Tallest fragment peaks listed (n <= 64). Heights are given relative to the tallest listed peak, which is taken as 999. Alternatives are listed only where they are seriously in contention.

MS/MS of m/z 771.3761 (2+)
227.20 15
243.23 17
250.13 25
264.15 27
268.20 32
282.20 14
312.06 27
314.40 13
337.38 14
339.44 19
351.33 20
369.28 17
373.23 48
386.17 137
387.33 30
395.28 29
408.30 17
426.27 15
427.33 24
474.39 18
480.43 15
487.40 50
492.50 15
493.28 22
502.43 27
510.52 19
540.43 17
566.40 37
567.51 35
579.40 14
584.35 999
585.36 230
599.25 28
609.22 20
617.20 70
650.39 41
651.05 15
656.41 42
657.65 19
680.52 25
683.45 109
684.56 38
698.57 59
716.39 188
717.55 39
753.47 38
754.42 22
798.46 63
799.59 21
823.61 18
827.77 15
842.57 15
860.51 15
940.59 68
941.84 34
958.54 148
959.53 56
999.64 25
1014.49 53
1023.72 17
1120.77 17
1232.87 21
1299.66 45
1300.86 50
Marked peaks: 386.17 [y3], 387.33 [y3 iso1], 427.33 [b4], 487.40 [y4], 566.40 [y5-H2O], 584.35 [y5], 585.36 [y5 iso1], 650.39 [y12 2+], 683.45 [y6], 684.56 [y6 iso1], 716.39 [a7], 798.46 [y7], 799.59 [y7 iso1], 940.59 [b9-H2O], 958.54 [b9], 959.53 [b9 iso1], 1014.49 [y9], 1299.66 [y12]
Sequence: EIPSTSEDVPTPNR
Chance of being right: 0.99
Formula: C64H104N18O26
Monoisotopic mass: 1540.7369 Da
Error: +0.5 ppm
Bonds covered: 8 of 13
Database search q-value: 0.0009
Protein match: Selenoprotein V (Selenov, A0ACD6B597)
Position in protein: 231-244
Taxon: Mus musculus
Observed mass: 1540.738 Da
Order taken from the database: E1-I2, P3-S4, S6-E7, P12-R14

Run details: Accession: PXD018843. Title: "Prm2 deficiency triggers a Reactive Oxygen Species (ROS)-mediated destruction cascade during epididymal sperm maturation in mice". Taxon: Mus musculus. Digestion: trypsin. Spectra were acquired by CID fragmentation; the instrument was LTQ Orbitrap Elite. Low-resolution MS/MS; allow 0.5 m/z on fragment masses.